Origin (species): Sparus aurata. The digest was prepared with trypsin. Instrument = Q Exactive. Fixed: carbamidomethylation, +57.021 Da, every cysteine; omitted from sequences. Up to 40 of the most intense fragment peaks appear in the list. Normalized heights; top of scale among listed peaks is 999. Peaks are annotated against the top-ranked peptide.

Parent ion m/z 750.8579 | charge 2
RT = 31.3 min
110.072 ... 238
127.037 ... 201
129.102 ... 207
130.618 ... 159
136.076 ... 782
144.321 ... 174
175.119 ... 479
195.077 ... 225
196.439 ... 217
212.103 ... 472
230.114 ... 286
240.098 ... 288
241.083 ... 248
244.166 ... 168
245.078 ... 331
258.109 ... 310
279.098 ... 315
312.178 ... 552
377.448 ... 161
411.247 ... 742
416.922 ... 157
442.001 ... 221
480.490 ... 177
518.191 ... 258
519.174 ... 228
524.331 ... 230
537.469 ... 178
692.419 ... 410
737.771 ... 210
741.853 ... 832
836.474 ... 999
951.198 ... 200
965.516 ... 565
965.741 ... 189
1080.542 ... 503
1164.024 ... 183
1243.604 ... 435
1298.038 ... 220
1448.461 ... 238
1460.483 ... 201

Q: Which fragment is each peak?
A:
ion	m/z
y1 +R	175.119
y2 +H	312.178
y3 +V	411.247
y4 +I	524.331
y6 +PA	692.419
y8 +SG	836.474
y9 +E	965.516
y10 +D	1080.542
y11 +Y	1243.604
b2 +QE	258.109
b2-H2O	240.098
b2-NH3	241.083
b4-H2O	518.191
b4-NH3	519.174
a2	230.114
p-H2O++	741.853
internal-DE	245.078
internal-YD	279.098
immonium H	110.072
immonium Y	136.076

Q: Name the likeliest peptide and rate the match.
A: QEYDESGPAIVHR (confidence 99%)

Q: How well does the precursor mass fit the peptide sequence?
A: Compared with the calculated m/z (750.8575), the error amounts to +0.5 ppm.

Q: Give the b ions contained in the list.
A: b2.

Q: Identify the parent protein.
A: Actin, non-muscle 6.2 (LOC115581364, A0A671UDE5), residues 360 to 372 (other genes whose proteins hold it: 3).

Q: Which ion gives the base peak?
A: That's y8 at m/z 836.474, in other words the last 8 residues (SGPAIVHR), charge 1+.